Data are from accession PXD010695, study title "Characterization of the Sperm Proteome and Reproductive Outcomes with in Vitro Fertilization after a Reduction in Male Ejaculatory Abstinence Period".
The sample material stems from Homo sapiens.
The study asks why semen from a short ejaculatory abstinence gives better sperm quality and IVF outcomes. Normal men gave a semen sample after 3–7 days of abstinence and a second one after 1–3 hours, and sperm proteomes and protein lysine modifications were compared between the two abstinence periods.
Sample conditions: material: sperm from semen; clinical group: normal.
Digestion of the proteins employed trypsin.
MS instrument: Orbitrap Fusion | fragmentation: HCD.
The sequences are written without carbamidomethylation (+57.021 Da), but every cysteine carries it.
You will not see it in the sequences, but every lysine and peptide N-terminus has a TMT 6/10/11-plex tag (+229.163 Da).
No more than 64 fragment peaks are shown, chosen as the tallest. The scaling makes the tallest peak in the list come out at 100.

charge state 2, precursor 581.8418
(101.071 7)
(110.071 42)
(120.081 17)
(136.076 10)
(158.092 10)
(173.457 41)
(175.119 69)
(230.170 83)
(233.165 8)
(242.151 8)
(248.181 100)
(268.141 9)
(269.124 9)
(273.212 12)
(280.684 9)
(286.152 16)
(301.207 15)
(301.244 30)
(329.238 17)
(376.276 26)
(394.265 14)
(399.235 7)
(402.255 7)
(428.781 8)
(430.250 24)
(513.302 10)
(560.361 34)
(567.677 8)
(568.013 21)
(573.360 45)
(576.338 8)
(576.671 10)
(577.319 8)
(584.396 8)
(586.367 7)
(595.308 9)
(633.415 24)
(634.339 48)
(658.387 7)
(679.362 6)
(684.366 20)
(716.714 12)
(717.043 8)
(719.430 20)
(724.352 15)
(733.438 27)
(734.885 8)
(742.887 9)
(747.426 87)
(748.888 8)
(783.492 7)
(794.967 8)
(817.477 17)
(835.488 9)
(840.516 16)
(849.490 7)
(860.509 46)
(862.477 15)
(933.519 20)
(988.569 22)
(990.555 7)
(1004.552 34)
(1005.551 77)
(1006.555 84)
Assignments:
* 175.119 = y1
* 586.367 = y5
* 733.438 = y6
* 862.477 = y7
* 301.207 = b1
* 430.250 = b2
* 577.319 = b3
* 634.339 = b4
* 747.426 = b5
* 860.509 = b6
* 988.569 = b7
* 158.092 = y1-17
* 286.152 = y2-17
* 399.235 = y3-17
* 273.212 = a1
* 402.255 = a2
* 719.430 = a5
* 101.071 = imm. Q
* 120.081 = imm. F
* 230.170 = tag ion
Candidate: AEFGLLQR, 0.99
Mods: only the fixed ones | Formula: C50[13C]4H88N13[15N]O14 | Monoisotopic mass: 1161.6709 Da | Mass error: -1.6 ppm | Share of listed intensity explained: 38% | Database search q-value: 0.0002 | Protein match: Intraflagellar transport protein 81 homolog (IFT81, Q8WYA0) | Residues: 423-430 | Species: Homo sapiens | Observed mass: 1161.669 Da